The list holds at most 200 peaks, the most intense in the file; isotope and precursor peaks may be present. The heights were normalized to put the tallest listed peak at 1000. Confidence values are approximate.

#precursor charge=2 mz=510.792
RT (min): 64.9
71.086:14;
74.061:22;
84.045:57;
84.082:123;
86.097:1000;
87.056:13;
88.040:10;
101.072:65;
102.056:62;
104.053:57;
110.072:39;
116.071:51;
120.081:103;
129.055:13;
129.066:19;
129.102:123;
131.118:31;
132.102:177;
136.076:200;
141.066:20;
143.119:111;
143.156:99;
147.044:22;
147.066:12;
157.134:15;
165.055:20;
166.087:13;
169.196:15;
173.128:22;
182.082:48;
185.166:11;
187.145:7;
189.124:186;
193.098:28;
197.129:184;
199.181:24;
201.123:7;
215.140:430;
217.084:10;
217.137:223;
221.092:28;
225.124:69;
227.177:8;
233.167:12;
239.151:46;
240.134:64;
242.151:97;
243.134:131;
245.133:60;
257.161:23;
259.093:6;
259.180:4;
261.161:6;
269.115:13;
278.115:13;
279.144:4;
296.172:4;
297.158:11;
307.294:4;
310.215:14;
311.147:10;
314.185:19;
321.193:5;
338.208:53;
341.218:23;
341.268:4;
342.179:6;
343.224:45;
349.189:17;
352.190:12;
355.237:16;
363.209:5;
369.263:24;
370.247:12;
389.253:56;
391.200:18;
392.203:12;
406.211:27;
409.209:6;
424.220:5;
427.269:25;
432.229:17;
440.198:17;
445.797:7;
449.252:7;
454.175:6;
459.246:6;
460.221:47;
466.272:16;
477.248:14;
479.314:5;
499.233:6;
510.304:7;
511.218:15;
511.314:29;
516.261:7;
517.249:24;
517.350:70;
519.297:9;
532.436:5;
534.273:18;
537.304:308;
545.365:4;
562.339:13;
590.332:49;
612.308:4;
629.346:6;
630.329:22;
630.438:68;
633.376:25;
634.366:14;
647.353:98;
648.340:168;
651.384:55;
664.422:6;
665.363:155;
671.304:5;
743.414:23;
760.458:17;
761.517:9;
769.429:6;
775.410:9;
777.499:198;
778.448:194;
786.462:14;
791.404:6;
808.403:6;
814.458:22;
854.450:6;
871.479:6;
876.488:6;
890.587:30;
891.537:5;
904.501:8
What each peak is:
mz,ion
132.102,y1
189.124,y2
352.190,y3
409.209,y4
537.304,y5
665.363,y6
778.448,y7
891.537,y8
243.134,b2
391.200,y4-H2O
648.340,y6-NH3
225.124,b2-H2O
338.208,b3-H2O
466.272,b4-H2O
651.384,b6-H2O
102.056,a1
215.140,a2
193.098,internal GY-CO
199.181,internal LL-CO
221.092,internal GY
227.177,internal LL
242.151,internal LQ
257.161,internal QK
278.115,internal GYG
314.185,internal QKG
349.189,internal KGY
355.237,internal LLQ
370.247,internal LQK
406.211,internal KGYG
427.269,internal LQKG
477.248,internal QKGY
84.045,imm. E-H2O
84.082,imm. K-NH3
86.097,imm. L/I
101.072,imm. Q
136.076,imm. Y
Rank 1: ELLQKGYGL [near certain]
Modified residues: none | Molecular formula: C47H77N11O14 | Monoisotopic mass: 1019.5651 Da | Bonds covered: 8 of 8 | Precursor neutral mass: 1019.569 Da | Residues the ladder does not order: none

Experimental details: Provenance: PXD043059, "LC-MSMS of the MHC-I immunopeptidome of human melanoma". Material from Homo sapiens was analysed. Sample details: extract: MHC class I immunoprecipitated peptides. No protease was added before measurement. Instrument = orbitrap.